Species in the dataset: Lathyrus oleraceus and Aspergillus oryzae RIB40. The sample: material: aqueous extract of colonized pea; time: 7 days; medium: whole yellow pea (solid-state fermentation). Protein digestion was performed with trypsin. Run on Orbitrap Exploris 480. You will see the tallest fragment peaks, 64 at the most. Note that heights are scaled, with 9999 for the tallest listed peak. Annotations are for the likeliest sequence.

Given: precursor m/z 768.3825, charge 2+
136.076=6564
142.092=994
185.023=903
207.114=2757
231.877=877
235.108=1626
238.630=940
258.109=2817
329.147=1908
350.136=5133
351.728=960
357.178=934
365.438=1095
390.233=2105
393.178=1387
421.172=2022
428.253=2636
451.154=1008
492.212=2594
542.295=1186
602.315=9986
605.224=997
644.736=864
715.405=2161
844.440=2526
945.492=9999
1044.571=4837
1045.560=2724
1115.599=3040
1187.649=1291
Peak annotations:
390.23: y4+
602.32: y6+ +PD
715.41: y7+ +L
844.44: y8+ +E
945.49: y9+ +T
1044.57: y10+ +V
1115.60: y11+ +A
235.11: b2+ +YA
350.14: b3+ +D
421.17: b4+ +A
492.21: b5+ +A
207.11: a2+
393.18: a4+
258.11: int ADA
329.15: int ADAA
357.18: int DAAV
136.08: Y immonium
Possible peptides:
#1 YADAAVTELPDGSVK	0.99
PTMs: none; Theoretical neutral mass: 1534.7515 Da; Precursor error: -0.7 ppm; Explained intensity: 79%; Bond coverage: 9 of 14; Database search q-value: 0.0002; Neutral mass: 1534.750 Da